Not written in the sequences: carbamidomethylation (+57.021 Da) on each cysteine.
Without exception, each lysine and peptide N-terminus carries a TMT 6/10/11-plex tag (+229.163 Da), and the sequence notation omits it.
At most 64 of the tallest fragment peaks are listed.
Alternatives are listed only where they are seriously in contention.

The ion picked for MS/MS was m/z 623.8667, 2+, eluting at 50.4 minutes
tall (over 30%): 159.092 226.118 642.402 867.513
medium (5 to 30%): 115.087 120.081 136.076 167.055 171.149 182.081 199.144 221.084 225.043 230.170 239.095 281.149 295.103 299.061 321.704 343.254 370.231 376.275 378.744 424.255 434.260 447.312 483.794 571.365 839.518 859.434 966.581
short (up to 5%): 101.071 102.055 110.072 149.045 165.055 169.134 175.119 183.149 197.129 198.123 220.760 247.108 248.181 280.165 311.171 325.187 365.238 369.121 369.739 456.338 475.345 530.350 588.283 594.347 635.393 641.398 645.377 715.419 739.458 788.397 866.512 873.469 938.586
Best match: LLDAPQVVY
Assignment confidence: 0.99
Runners-up: none
Molecular formula: C56[13C]4H96N11[15N]O16; Precursor mass error: +1.3 ppm; Explained intensity: 45%; Cleavages seen: 8 of 8; Termini: one end was not made by the enzyme
Explained peaks: imm. Q (101.07), imm. Y (136.08), y1 (182.08), intact tag (230.17), y2 (281.15), internal-PQV (325.19), b1 (343.25), internal-PQVV (424.26), b2 (456.34), b3 (571.37), b4 (642.40), b5 (739.46), a6 (839.52), b6 (867.51), a7 (938.59), b7 (966.58)

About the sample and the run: The sample comes from Oceanidesulfovibrio marinus. Proteins were proteolysed with trypsin. The instrument in this experiment was Q Exactive Plus; ions were fragmented by HCD.